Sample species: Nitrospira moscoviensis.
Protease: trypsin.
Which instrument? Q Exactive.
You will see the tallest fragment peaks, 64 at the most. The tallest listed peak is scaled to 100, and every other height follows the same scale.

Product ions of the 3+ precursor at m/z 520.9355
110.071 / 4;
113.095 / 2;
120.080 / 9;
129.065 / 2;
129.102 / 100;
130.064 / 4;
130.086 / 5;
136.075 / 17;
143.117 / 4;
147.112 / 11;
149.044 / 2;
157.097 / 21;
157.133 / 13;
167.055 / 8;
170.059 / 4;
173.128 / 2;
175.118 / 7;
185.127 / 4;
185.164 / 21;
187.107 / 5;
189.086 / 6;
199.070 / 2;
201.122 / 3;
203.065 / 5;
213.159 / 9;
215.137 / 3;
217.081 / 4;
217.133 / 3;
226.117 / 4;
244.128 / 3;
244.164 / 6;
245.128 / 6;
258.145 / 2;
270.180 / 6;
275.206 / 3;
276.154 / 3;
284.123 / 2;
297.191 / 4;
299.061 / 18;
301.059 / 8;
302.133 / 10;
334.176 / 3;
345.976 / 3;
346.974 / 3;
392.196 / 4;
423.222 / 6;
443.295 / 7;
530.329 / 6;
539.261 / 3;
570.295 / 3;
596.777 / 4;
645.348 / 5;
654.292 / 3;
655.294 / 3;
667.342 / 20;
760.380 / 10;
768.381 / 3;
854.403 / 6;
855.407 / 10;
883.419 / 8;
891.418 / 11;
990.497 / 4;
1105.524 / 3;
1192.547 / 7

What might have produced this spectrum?
GVLVSDVMDDSPAKK
Chance of being right: 99%

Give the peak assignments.
147.11 y1; 275.21 y2; 443.30 y4; 530.33 y5; 645.35 y6; 760.38 y7; 891.42 y8; 990.50 y9; 1105.52 y10; 1192.55 y11; 596.78 y11++; 157.10 b2; 270.18 b3; 130.09 y1-NH3; 129.10 a2; 185.16 VL-CO internal; 187.11 VS internal; 203.07 SD internal; 213.16 VL internal; 284.12 VSD-H2O internal; 297.19 PAK internal; 302.13 VSD internal

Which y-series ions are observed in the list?
y1, y2, y4, y5, y6, y7, y8, y9, y10 and y11.

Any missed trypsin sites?
Missed cleavages: 1; C-terminal to K14.

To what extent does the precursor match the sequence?
The calculated m/z is 520.9361, so the error is -1.2 ppm.

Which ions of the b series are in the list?
b2 and b3.